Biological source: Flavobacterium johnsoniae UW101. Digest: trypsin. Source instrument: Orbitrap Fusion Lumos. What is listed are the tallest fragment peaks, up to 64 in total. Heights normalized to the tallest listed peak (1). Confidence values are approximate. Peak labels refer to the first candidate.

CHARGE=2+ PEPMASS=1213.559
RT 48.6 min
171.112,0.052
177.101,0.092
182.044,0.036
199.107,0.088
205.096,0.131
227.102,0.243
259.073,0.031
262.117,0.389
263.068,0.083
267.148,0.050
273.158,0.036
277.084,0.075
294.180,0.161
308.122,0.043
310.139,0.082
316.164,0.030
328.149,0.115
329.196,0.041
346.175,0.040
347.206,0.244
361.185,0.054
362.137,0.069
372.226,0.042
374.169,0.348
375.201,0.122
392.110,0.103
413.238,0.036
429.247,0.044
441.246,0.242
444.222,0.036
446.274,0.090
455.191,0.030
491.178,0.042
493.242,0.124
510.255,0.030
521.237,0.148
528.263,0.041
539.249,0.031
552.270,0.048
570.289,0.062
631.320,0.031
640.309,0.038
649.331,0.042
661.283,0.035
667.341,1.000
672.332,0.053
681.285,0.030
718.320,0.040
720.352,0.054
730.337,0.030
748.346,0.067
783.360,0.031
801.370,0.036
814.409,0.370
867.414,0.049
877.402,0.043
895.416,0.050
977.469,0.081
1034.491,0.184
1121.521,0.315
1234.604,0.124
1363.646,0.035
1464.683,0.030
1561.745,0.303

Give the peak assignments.
  294.180 y2 +FK
  441.246 y3 +F
  570.289 y4 +E
  667.341 y5 +P
  814.409 y6 +F
  977.469 y7 +Y
  1034.491 y8 +G
  1121.521 y9 +S
  1234.604 y10 +I
  1363.646 y11 +E
  1464.683 y12 +T
  1561.745 y13 +P
  205.096 b2 +GF
  262.117 b3 +G
  375.201 b4 +I
  649.331 y5-H2O
  672.332 b7-CH4SO
  718.320 b7-H2O
  801.370 b8-CH4SO
  177.101 a2
  347.206 a4
  171.112 int GI
  199.107 int PT
  227.102 int EP
  259.073 int M[Oxidation]E-H2O
  263.068 int DM[Oxidation]
  277.084 int M[Oxidation]E
  308.122 int SGY
  310.139 int EPT-H2O
  328.149 int EPT
  362.137 int VDM[Oxidation]
  374.169 int FPE
  392.110 int DM[Oxidation]E
  455.191 int SGYF
  491.178 int VDM[Oxidation]E
  521.237 int FPEF
  528.263 int PTEIS

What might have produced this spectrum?
  GFGIVDM[Oxidation]EPTEISGYFPEFFK: 99%